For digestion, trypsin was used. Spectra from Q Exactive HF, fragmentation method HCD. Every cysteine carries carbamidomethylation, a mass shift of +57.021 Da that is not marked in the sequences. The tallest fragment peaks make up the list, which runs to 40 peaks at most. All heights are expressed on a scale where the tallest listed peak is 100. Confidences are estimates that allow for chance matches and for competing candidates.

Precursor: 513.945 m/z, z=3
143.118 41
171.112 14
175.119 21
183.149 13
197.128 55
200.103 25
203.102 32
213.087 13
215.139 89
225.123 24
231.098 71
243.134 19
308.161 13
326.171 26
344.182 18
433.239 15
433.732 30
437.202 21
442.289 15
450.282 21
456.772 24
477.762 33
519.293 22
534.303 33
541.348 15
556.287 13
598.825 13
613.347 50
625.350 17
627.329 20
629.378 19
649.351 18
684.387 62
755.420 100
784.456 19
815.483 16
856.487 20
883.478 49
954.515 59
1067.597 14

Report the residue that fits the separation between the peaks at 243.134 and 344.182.
Spacing 101.048 -> threonine (T), residue mass 101.048.

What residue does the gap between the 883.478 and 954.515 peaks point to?
The spacing of 71.037 matches alanine (A), whose residue mass is 71.037.

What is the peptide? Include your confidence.
ELTEIAQAAYFRK
Certainty: 0.99

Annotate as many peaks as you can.
450.282 [y3]; 613.347 [y4]; 684.387 [y5]; 755.420 [y6]; 883.478 [y7]; 954.515 [y8]; 477.762 [y8++]; 1067.597 [y9]; 534.303 [y9++]; 598.825 [y10++]; 649.351 [y11++]; 243.134 [b2]; 344.182 [b3]; 433.732 [y7-NH3++]; 225.123 [b2-H2O]; 326.171 [b3-H2O]; 215.139 [a2]; 200.103 [AQ internal]; 203.102 [TE-CO internal]; 213.087 [TE-H2O internal]; 231.098 [TE internal]

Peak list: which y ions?
y3, y4, y5, y6, y7, y8, y9, y10 and y11.

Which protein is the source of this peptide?
Serine/threonine-protein kinase SRK2B (SRK2B, Q9C958), residues 267 to 279 (not unique: other genes encoding it, 2).

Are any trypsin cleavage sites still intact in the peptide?
The missed-cleavage count is 1, with no cut after R12.

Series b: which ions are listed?
b2 and b3.